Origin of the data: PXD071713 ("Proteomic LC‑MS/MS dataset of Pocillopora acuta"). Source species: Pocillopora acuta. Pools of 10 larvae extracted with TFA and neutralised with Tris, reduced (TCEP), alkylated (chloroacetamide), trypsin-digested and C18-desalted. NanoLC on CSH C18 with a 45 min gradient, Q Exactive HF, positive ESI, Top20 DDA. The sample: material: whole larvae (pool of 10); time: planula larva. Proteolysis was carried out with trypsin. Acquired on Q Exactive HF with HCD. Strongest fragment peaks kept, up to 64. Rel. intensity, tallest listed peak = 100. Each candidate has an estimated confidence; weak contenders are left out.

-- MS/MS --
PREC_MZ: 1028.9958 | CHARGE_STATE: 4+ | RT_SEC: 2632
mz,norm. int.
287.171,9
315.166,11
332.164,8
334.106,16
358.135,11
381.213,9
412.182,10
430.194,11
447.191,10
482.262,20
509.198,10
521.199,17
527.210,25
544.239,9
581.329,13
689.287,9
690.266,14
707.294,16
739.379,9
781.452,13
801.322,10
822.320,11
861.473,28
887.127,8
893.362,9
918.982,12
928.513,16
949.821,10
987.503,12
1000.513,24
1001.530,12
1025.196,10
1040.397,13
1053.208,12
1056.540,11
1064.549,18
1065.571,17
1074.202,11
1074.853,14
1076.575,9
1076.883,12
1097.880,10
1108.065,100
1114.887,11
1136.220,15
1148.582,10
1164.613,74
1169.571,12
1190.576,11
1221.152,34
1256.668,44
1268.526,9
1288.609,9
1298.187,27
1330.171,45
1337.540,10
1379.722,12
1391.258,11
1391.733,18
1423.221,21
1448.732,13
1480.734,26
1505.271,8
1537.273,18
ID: SVGADNYDAM[+15.9949]LDSVM[+15.9949]ALISQYDVGRDKTHFSIVTYAK
P(correct): 0.99
Formula: C179H278N46O61S2; Monoisotopic mass: 4111.9507 Da; Error: +0.8 ppm; Intensity explained: 82%; Cleavages seen: 25 of 36; Source protein: VWFA domain-containing protein (PMEA_00009234, A0AAU9WQ06); Position in protein: 32-68; Neutral mass: 4111.954 Da; Order taken from the database: S1-A4, V23-T28, S31-I32, Y35-K37
Assigned peaks: 287.17 a4+, 315.17 b4+, 332.16 int. AM[+15.9949]L, 334.11 int. DAM[+15.9949], 358.14 int. GADN, 381.21 y3+, 412.18 b5-H2O+, 430.19 b5+, 447.19 int. DAM[+15.9949]L, 482.26 y4+, 527.21 b6-NH3+, 544.24 b6+, 581.33 y5+, 689.29 b7-H2O+, 690.27 b7-NH3+, 707.29 b7+, 781.45 y7+, 822.32 b8+, 861.47 y15++, 887.13 y23+++, 893.36 b9+, 918.98 y16++, 928.51 y8+, 987.50 y26+++, 1000.51 y17++, 1025.20 y27+++, 1040.40 b10+, 1064.55 y18++, 1065.57 y9+, 1074.20 y28+++, 1097.88 y29+++, 1108.07 y19++, 1136.22 y30+++, 1164.61 y20++, 1190.58 y31+++, 1221.15 y21++, 1256.67 y22++, 1268.53 b12+, 1298.19 y23-CH4SO++, 1330.17 y23++, 1337.54 b13-H2O+, 1379.72 y24++, 1391.73 y12-H2O+, 1423.22 y25++, 1480.73 y26++, 1537.27 y27++